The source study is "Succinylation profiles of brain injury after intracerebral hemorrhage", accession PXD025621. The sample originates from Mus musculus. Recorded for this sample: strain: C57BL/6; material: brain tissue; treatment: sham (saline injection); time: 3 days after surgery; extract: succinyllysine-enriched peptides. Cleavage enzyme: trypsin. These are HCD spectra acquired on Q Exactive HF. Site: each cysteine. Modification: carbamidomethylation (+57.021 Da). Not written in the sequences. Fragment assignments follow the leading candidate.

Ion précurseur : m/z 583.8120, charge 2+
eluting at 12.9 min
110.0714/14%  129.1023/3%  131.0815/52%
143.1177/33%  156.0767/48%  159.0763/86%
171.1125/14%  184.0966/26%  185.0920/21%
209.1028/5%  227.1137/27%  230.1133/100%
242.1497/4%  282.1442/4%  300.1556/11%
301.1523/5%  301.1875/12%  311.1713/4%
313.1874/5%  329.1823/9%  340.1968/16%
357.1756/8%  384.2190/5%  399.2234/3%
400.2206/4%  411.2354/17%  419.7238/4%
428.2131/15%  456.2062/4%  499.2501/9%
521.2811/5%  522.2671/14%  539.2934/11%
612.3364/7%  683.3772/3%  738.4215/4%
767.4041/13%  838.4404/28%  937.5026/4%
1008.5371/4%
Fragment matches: 156.08 y1, 227.11 y2, 340.20 y3, 411.24 y4, 539.29 y5, 767.40 y6, 838.44 y7, 419.72 y7++, 937.50 y8, 1008.54 y9, 159.08 b2, 230.11 b3, 329.18 b4, 400.22 b5, 209.10 y2-H2O, 522.27 y5-NH3, 311.17 b4-H2O, 131.08 a2, 301.19 a4, 143.12 internal AV-CO, 171.11 internal AV, 242.15 internal AAV, 300.16 internal AK[+100.0160], 313.19 internal QAL, 357.18 internal K[+100.0160]Q, 399.22 internal VAK[+100.0160], 428.21 internal AK[+100.0160]Q, 499.25 internal AK[+100.0160]QA, 110.07 imm. H
First choice: SAAVAK[+100.0160]QALAH
Posterior probability: 0.90
Elemental formula: C50H83N15O17; Calculated mass: 1165.6091 Da; Intensity explained: 87%; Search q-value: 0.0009; From protein: Aconitate hydratase, mitochondrial (Aco2, Q99KI0); Taxon: Mus musculus; Specificity: one end was not made by the enzyme; Residues whose order the peaks leave open: S1-A2